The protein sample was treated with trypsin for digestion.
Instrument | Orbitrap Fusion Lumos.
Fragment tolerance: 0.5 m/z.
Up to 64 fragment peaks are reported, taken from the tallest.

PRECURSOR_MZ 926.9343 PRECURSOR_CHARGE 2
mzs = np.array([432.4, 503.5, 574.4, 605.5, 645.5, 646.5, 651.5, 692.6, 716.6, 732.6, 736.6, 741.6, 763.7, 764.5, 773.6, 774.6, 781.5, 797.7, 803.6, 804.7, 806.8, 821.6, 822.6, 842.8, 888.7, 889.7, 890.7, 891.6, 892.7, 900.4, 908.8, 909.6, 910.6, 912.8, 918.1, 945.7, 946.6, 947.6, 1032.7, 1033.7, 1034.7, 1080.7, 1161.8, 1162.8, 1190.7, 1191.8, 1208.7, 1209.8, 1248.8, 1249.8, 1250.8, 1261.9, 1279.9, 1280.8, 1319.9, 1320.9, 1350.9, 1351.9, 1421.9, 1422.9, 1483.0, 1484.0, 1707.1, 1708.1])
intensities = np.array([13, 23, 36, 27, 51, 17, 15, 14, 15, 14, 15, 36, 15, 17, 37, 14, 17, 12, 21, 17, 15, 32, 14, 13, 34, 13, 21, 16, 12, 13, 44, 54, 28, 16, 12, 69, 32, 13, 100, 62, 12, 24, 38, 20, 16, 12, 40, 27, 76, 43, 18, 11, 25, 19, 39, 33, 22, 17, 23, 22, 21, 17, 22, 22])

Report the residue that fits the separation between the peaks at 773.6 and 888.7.
Gap: 115.1 | Match: aspartate (D) | Residue mass: 115.0

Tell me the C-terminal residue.
Lysine, written K.

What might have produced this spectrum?
  AVAEYASESGDGAAAADAVK - 0.99

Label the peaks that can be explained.
1032.7 y12 | 1248.8 y14 | 945.7 y11 | 1033.7 y12 isotope | 645.5 y7 | 908.8 b9 | 1249.8 y14 isotope | 1208.7 b13 | 1319.9 y15 | 1161.8 y13 | 773.6 y9 | 574.4 y6 | 888.7 y10 | 1320.9 y15 isotope | 821.6 b8 | 946.6 y11 isotope | 605.5 b6 | 1209.8 b13 isotope | 1279.9 b14 | 1080.7 b11 | 503.5 y5 | 1421.9 b16 | 1422.9 b16 isotope | 1707.1 b19 | 1350.9 b15 | 1708.1 b19 isotope | 890.7 b9-H2O | 1483.0 y16 | 803.6 b8-H2O | 1162.8 y13 isotope | 1280.8 b14 isotope | 1484.0 y16 isotope | 1351.9 b15 isotope | 646.5 y7 isotope | 1190.7 b13-H2O | 716.6 y8 | 806.8 y17++ | 774.6 y9 isotope | 822.6 b8 isotope | 692.6 b7 | 889.7 y10 isotope | 432.4 y4 | 1191.8 b13-H2O isotope | 797.7 y17-H2O++ | 918.1 precursor-H2O++

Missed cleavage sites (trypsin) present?
Count: 0.

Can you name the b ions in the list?
b6, b7, b8, b9, b11, b13, b14, b15, b16 and b19.

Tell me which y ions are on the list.
y4, y5, y6, y7, y8, y9, y10, y11, y12, y13, y14, y15, y16 and y17.

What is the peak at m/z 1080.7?
The peak at m/z 1080.7 comes from b11, that is, the first 11 residues (AVAEYASESGD), charge 1+.